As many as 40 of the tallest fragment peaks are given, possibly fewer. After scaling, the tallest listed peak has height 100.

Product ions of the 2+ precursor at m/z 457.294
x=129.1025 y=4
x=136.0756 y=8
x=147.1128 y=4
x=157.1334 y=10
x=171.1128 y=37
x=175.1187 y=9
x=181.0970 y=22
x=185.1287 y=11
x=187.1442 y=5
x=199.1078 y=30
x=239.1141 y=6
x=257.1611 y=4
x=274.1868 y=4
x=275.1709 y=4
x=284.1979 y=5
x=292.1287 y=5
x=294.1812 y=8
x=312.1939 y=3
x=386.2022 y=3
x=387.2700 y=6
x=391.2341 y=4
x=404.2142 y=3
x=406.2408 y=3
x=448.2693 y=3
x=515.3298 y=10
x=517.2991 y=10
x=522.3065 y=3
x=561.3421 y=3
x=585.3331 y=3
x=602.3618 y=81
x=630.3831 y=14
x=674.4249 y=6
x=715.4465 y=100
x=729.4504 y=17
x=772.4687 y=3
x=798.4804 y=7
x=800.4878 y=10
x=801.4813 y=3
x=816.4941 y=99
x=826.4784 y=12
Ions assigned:
m/z 147.11: y1 +K
m/z 275.17: y2 +Q
m/z 404.21: y3 +E
m/z 517.30: y4 +L
m/z 630.38: y5 +L
m/z 729.45: y6 +V
m/z 800.49: y7 +A
m/z 185.13: b2 +LA
m/z 284.20: b3 +V
m/z 129.10: y1-H2O
m/z 257.16: y2-H2O
m/z 386.20: y3-H2O
m/z 157.13: a2
Peptide: LAVLLEQK
Probability: 0.90
Runners-up: none
Modified residues: none; Calculated mass: 912.5644 Da; Bond coverage: 7 of 7; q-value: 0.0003; Protein match: DUF4254 domain-containing protein (Celly_1367, F0RHF2); Taxon: Cellulophaga lytica; Observed mass: 912.573 Da
Likely co-fragmented peptide: PTISQLVR, charge 2, m/z 457.28; its peaks: y1 175.12, b2 199.11, y2 274.19, b3 312.19, y3 387.27, y4 515.33, y5 602.36, y6 715.45, y7 816.49

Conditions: Species listed for the study: Cellulophaga lytica and Pseudosulfitobacter pseudonitzschiae. Sample conditions: material: cells from agar colonies; medium: RMAR agar (1.2% agar). The digestion used trypsin. Acquired on Orbitrap Exploris 480 with HCD.